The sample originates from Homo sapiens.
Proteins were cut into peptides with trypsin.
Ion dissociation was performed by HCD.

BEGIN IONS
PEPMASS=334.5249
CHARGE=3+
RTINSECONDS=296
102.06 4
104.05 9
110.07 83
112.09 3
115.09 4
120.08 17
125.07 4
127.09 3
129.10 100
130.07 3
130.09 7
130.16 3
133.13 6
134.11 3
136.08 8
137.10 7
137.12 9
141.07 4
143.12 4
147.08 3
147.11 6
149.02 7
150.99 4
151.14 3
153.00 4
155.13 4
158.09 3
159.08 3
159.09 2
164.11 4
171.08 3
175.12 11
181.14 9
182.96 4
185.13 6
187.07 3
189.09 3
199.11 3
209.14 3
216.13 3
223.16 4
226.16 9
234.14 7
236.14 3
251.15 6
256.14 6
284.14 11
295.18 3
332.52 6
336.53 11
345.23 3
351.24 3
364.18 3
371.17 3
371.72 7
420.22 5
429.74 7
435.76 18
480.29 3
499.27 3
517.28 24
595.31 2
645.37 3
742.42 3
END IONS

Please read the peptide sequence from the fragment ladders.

In neutral form, the 3+ precursor at m/z 334.5249 has a mass of 1000.553 Da.

Stepping through the y ions from the C-terminus, beginning from water plus a proton (19.018):
y1 147.11: +128.09 = K
y2 234.14: +87.03 = S
y3 420.22: +186.08 = W
y4 517.28: +97.06 = P
y5 645.37: +128.09 = K
y6 742.42: +97.05 = P
Gap between the last y ion and the whole peptide (MH+): 259.14 = possibly K + M (order not shown)

Reading, N- to C-terminus: <gap 259.14>PKPWSK (unresolved stretches are given as masses).

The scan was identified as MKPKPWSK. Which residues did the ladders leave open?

MK weighs 259.135, for the gap of 259.14.
Peptide mass: 1000.553 Da (calculated).

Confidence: secure
Assignments: 104.05 = M immonium | 129.10 = y1-H2O | 130.09 = y1-NH3 | 147.11 = y1 | 159.09 = W immonium | 216.13 = y2-H2O | 234.14 = y2 | 371.72 = y6 2+ | 420.22 = y3 | 435.76 = y7 2+ | 499.27 = y4-H2O | 517.28 = y4 | 645.37 = y5 | 742.42 = y6